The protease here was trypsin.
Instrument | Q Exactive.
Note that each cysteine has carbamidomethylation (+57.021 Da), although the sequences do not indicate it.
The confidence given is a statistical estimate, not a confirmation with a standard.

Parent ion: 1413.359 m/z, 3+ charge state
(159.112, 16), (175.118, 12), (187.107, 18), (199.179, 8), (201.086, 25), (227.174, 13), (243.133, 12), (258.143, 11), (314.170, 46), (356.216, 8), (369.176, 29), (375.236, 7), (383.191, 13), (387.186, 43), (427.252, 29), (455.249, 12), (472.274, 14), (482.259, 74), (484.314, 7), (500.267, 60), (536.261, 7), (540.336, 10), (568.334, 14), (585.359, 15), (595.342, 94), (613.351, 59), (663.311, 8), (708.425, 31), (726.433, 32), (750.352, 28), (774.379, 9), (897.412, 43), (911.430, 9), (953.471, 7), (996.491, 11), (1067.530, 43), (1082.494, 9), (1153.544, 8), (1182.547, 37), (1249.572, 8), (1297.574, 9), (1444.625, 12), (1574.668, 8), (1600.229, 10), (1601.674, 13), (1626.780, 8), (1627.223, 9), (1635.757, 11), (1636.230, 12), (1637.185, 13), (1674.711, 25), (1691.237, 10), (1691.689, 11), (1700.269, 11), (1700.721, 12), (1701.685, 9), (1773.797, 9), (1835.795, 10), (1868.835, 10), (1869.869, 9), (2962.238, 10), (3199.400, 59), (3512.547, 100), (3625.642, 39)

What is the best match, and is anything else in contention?
#1 SVAELLIIEAPTEFVEHLEDQTVTEFDDAVFSCQLSR: 0.99

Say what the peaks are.
a(2) 159.11 | y(1) 175.12 | b(2) 187.11 | internal-LL-CO 199.18 | internal-AE 201.09 | internal-LL 227.17 | internal-EL 243.13 | b(3) 258.14 | internal-AEL 314.17 | internal-ELL 356.22 | b(4)-H2O 369.18 | y(3) 375.24 | b(4) 387.19 | internal-AELL 427.25 | a(5) 472.27 | b(5)-H2O 482.26 | b(5) 500.27 | a(6) 585.36 | b(6)-H2O 595.34 | b(6) 613.35 | y(5) 663.31 | b(7)-H2O 708.43 | b(7) 726.43 | y(6) 750.35 | y(7) 897.41 | y(8) 996.49 | y(9) 1067.53 | y(10) 1182.55 | y(11) 1297.57 | y(12) 1444.63 | y(27)++ 1600.23 | y(28)-NH3++ 1627.22 | y(28)++ 1635.76 | y(14) 1674.71 | y(29)-H2O++ 1691.24 | y(29)++ 1700.27 | y(15) 1773.80 | y(32)++ 1869.87 | y(27) 3199.40 | y(30) 3512.55 | y(31) 3625.64

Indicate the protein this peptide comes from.
Titin (Ttn, A2ASS6), residues 14601 to 14637.

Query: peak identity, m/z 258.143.
The signal at m/z 258.143 is annotated b(3): the first 3 residues (SVA), charge 1+.